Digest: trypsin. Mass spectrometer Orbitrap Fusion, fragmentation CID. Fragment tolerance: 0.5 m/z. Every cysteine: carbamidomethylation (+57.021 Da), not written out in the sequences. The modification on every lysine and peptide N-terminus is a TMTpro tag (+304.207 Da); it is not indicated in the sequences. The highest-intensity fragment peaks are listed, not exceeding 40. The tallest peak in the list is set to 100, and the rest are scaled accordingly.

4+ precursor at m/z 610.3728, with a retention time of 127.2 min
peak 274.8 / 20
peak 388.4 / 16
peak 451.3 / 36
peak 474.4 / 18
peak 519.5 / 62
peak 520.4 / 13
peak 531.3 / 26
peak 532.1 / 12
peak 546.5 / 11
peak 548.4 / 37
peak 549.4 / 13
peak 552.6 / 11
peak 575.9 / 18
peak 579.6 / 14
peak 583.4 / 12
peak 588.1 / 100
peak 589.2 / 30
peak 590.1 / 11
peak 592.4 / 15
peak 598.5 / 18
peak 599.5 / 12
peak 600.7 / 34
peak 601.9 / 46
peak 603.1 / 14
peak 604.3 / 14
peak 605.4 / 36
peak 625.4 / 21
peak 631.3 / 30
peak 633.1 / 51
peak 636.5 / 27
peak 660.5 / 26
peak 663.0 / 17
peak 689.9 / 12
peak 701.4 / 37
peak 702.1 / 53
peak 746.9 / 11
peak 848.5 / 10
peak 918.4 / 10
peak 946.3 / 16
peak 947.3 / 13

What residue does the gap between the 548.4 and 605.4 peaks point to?
For a gap of 57.0, the match is glycine (G), with residue mass 57.0.

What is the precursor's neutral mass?
The value is 2437.462 Da, the product of (m/z − 1.00728) and 4.

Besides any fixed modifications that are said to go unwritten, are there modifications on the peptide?
None to report.

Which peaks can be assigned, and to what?
451.3 (y1), 548.4 (y2), 274.8 (y2++), 605.4 (y3), 519.5 (y4++), 575.9 (y5++), 633.1 (y6++), 689.9 (y7++), 746.9 (y8++), 601.9 (y11+++), 636.5 (b3), 848.5 (b5), 588.1 (b8++), 701.4 (b10++), 946.3 (b12++), 549.4 (y2 isotope)

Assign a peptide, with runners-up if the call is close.
  ISMPDVNLNLKGPK (confidence 0.99)

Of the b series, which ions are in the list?
b3, b5, b8, b10 and b12.